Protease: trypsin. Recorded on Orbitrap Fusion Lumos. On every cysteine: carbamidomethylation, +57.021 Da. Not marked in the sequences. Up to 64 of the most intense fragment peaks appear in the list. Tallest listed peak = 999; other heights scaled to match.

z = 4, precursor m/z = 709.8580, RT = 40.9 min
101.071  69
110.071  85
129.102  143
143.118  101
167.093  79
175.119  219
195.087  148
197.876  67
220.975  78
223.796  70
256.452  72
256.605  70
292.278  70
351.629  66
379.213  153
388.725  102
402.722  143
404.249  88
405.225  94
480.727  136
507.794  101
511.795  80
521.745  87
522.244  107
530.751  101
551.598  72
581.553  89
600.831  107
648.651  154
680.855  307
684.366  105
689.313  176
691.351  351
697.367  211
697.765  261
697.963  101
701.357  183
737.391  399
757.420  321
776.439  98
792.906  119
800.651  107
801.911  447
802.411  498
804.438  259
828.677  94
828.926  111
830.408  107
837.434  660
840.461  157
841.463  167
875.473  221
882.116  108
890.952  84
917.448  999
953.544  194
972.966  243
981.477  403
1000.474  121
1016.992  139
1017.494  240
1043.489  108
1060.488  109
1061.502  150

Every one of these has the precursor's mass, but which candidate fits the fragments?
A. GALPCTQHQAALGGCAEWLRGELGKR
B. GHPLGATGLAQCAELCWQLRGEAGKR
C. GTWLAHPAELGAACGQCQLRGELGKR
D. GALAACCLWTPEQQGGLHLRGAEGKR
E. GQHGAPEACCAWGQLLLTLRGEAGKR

GHPLGATGLAQCAELCWQLRGEAGKR, listed as B. b and y ion matches: 1 for A, 16 for B, 1 for C, 1 for D and 1 for E.

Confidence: 99%
Interpreted peaks: imm Q 101.071 | imm H 110.071 | a2 167.093 | y1 175.119 | b2 195.087 | b9^2+ 402.722 | b4 405.225 | y9^2+ 507.794 | y10^2+ 600.831 | y11^2+ 680.855 | b8 691.351 | y12^2+ 737.391 | a9 776.439 | y13-H2O^2+ 792.906 | y13^2+ 801.911 | y13^2+ isotope 802.411 | b9 804.438 | y14-NH3^2+ 828.926 | y14^2+ 837.434 | b10 875.473 | y15^2+ 917.448 | y16-NH3^2+ 972.966 | y16^2+ 981.477 | y17^2+ 1016.992 | y17^2+ isotope 1017.494